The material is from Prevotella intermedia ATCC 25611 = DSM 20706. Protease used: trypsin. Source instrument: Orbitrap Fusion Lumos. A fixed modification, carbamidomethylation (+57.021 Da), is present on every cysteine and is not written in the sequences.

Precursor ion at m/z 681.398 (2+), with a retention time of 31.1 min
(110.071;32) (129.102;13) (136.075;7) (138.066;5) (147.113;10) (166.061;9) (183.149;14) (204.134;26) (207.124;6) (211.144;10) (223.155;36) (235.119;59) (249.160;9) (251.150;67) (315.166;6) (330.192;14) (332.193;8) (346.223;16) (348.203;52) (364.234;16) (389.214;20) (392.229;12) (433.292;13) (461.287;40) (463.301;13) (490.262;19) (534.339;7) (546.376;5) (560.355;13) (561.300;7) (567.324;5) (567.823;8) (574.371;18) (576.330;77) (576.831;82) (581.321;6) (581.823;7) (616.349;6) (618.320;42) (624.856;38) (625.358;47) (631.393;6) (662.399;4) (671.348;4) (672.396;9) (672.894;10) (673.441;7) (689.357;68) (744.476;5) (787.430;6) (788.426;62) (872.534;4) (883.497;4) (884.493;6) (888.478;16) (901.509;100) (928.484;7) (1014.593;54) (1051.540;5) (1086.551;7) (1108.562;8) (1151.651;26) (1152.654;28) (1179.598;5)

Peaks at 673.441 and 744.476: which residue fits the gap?
A gap of 71.035 fits alanine (A), residue mass 71.037.

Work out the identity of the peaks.
| m/z | ion |
|---|---|
| 147.113 | y_1 |
| 204.134 | y_2 |
| 332.193 | y_3 |
| 389.214 | y_4 |
| 490.262 | y_5 |
| 561.300 | y_6 |
| 618.320 | y_7 |
| 689.357 | y_8 |
| 788.426 | y_9 |
| 901.509 | y_10 |
| 1014.593 | y_11 |
| 1151.651 | y_12 |
| 576.330 | y_12(2+) |
| 624.856 | y_13(2+) |
| 211.144 | b_2 |
| 348.203 | b_3 |
| 461.287 | b_4 |
| 574.371 | b_5 |
| 673.441 | b_6 |
| 744.476 | b_7 |
| 872.534 | b_9 |
| 129.102 | y_1-H2O |
| 315.166 | y_3-NH3 |
| 671.348 | y_8-H2O |
| 883.497 | y_10-H2O |
| 567.324 | y_12-H2O(2+) |
| 616.349 | y_13-NH3(2+) |
| 330.192 | b_3-H2O |
| 183.149 | a_2 |
| 433.292 | a_4 |
| 546.376 | a_5 |
| 672.396 | prec-H2O(2+) |
| 207.124 | int. PH-CO |
| 223.155 | int. HL-CO |
| 235.119 | int. PH |
| 251.150 | int. HL |
| 364.234 | int. HLL |
| 463.301 | int. HLLV |
| 560.355 | int. PHLLV |
| 631.393 | int. PHLLVA |
| 110.071 | immonium H |
| 576.831 | y_12(2+) 13C |
| 625.358 | y_13(2+) 13C |
| 672.894 | prec-H2O(2+) 13C |
| 1152.654 | y_12 13C |

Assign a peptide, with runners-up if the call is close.
IPHLLVAGATGQGK, confident

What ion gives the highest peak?
At m/z 901.509: y_10, corresponding to the last 10 residues (LVAGATGQGK), charge 1+.